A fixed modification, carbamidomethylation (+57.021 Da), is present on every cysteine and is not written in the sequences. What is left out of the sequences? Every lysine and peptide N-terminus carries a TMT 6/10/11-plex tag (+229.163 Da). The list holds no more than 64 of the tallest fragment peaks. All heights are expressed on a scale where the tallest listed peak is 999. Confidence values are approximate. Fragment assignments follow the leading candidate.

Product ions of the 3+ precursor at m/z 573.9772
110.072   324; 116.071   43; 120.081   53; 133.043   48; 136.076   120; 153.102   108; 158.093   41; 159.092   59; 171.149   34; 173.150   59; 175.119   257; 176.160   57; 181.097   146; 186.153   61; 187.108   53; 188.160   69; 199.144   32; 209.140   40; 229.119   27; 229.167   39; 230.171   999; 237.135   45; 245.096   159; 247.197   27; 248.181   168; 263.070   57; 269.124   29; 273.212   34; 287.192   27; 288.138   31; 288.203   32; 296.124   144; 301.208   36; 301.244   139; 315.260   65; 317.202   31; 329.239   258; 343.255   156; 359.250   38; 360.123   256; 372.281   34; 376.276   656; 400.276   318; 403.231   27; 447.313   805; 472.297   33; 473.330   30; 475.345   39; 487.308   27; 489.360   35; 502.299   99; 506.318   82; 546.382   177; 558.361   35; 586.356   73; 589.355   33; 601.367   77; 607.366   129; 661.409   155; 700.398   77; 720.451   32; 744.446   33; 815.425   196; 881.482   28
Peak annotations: 159.092 = immonium W, 230.171 = intact tag, 301.244 = a1, 329.239 = b1, 359.250 = y1-NH3, 360.123 = internal DPM(ox), 372.281 = a2, 376.276 = y1, 400.276 = b2, 447.313 = y2, 546.382 = y3, 558.361 = a3, 586.356 = b3, 661.409 = y4, 700.398 = b4, 744.446 = y5-CH4SO, 815.425 = b5
Top hit: VAWNDPM(ox)DVAK
Est. probability: 0.99
Close rivals: none in contention
Modifications: oxidation on M7
Calculated monoisotopic mass: 1718.9067 Da
Error: +1.8 ppm
Backbone bonds with an ion: 9 of 10
Order taken from the database: P6-M7

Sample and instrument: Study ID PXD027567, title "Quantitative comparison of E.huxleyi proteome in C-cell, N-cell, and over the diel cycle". The sample was prepared from Emiliania huxleyi. The proteins had been digested by trypsin. The instrument was Q Exactive HF, and the fragmentation method was HCD.